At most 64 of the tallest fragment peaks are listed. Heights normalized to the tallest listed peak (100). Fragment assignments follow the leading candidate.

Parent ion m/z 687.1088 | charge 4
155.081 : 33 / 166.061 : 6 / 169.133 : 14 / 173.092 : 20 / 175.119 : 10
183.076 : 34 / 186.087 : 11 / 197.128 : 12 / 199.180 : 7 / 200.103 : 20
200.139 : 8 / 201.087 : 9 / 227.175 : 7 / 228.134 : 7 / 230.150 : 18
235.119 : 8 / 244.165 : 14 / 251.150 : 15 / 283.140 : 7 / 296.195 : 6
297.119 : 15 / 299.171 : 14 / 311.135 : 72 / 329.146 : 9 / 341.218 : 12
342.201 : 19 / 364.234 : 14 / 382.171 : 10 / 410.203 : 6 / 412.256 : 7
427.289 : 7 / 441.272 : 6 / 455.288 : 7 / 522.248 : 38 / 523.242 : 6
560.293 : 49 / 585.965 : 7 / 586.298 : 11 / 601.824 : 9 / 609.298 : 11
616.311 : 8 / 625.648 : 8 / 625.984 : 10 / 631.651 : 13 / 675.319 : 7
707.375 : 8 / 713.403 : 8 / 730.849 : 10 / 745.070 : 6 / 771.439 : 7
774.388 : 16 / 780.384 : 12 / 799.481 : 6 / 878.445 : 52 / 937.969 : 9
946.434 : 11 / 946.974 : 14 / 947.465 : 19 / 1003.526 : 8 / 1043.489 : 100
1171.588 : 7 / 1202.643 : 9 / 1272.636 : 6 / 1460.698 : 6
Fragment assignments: {"int. PG": 155.081, "int. PV-CO": 169.133, "a2": 173.092, "y1": 175.119, "b2-H2O": 183.076, "int. AN": 186.087, "int. PV": 197.128, "int. LL-CO": 199.180, "int. AQ": 200.103, "int. NL-CO": 200.139, "b2": 201.087, "int. LL": 227.175, "int. NL": 228.134, "int. TK": 230.150, "int. HP": 235.119, "int. IH": 251.150, "int. PVV": 296.195, "int. ANL": 299.171, "b3-H2O": 311.135, "b3": 329.146, "int. NLL": 341.218, "int. LIH": 364.234, "b4-H2O": 382.171, "int. ANLL": 412.256, "y9^2": 522.248, "y4": 560.293, "y16^3": 585.965, "y10^2": 586.298, "b6-H2O": 609.298, "y17^3": 631.651, "y5": 675.319, "y13^2": 730.849, "y6": 774.388, "y14^2": 780.384, "y16^2": 878.445, "y17-H2O^2": 937.969, "y8": 946.434, "y17^2": 946.974, "y9": 1043.489, "y10": 1171.588, "y11": 1272.636, "y13": 1460.698}
Likeliest peptide: EAQANLLIHPVVGMTKPGDVDHFTR
Reliability: 99%
Mods: none | Chemical formula: C121H193N35O36S | Mass error: -0.3 ppm | Bonds covered: 14 of 24 | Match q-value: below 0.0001 | Source protein: Adenylyl-sulfate kinase (sat, Q5LV02) | Protein positions: 213-237 | Neutral mass: 2744.406 Da | Stretches of unproven order: E1-A2, A4-I8, P10-V11, G13-M14, G18-D19, H22-T24

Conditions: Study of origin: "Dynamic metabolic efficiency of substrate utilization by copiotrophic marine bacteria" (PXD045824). Organisms in this study: Alteromonas macleodii and Ruegeria pomeroyi DSS-3. Experimental condition: strain: DSS-3; material: cells; medium: glucose + acetate. Enzyme: trypsin. Spectra from Orbitrap Fusion.